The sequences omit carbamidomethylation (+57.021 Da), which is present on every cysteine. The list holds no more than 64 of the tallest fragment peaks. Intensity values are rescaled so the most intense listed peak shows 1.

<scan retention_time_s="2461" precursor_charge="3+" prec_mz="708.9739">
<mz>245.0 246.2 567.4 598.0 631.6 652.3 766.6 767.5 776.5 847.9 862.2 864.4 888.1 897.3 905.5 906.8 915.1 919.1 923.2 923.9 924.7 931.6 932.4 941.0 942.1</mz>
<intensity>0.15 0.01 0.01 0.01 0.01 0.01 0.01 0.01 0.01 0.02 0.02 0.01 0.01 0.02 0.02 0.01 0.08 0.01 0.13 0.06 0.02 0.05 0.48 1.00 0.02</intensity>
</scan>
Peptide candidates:
1. SVYKNQNQGNESSGDNSAPE (confidence 90%)
Formula: C84H129N27O38 | Calculated mass: 2123.8992 Da | Precursor error: +0.3 ppm | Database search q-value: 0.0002 | Source protein: Iron-sulfur cluster biogenesis chaperone, mitochondrial (ssc1, P22774) | Position in protein: 651-670 | Residues the ladder does not order: S1-A18, P19-E20
Fragment matches:
- b18 2+, 941.0
- b18-H2O 2+ or b18-NH3 2+, 932.4
- y2, 245.0

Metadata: Sample organism: Schizosaccharomyces pombe OY26. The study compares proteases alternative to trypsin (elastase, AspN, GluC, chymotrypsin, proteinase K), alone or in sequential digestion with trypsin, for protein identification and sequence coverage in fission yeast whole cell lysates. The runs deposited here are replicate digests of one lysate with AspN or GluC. Conditions of this sample: strain: oy26; material: whole cell lysate; extract: in-gel digest with GluC. The protein sample was treated with Glu-C for digestion. These are CID spectra acquired on LTQ Orbitrap Elite. The fragment scans are low resolution (about ±0.5 m/z).